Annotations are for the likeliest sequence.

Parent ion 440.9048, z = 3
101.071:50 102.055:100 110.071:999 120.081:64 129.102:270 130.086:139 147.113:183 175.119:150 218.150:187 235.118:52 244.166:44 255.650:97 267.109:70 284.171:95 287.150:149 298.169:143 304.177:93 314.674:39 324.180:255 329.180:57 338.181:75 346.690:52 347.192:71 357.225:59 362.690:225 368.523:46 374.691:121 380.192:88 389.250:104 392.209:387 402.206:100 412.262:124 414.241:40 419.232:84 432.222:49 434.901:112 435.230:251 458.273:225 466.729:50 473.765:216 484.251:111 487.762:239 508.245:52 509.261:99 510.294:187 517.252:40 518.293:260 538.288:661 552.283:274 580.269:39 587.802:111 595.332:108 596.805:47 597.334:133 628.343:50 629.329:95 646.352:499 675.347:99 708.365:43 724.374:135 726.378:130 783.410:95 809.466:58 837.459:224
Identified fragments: y1 147.113, y2 218.150, y3 347.192, y4 484.251, y5 597.334, y6 726.378, y7²⁺ 432.222, b3 357.225, b4 458.273, b5 595.332, b5²⁺ 298.169, b6 724.374, b6²⁺ 362.690, b7 837.459, b7²⁺ 419.232, b8²⁺ 487.762, b9²⁺ 552.283, b10²⁺ 587.802, y1-H2O 129.102, y1-NH3 130.086, y3-H2O 329.180, y6-H2O 708.365, a7 809.466, prec-H2O³⁺ 434.901, prec-NH3³⁺ 435.230, internal-HE 267.109, internal-HEL 380.192, internal-HELH 517.252, immonium E 102.055, immonium H 110.071
Candidate: RSITHELHEAK (prob. 0.99)
Mods: none | Elemental formula: C56H93N19O18 | Theoretical neutral mass: 1319.6946 Da | Share of listed intensity explained: 52% | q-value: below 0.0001 | Protein match: DNA gyrase subunit B (gyrB, B2URM5) | Organism: Akkermansia muciniphila | Measured neutral mass: 1319.693 Da

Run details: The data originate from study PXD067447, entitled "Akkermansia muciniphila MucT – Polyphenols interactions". The sample was obtained from Akkermansia muciniphila ATCC BAA-835. Recorded for this sample: strain: MucT (ATCC BAA-835); material: cells; medium: basal medium; treatment: vehicle control; time: 12 h. The proteins underwent trypsin digestion. MS2 spectra: HCD, acquired on Orbitrap Exploris 480.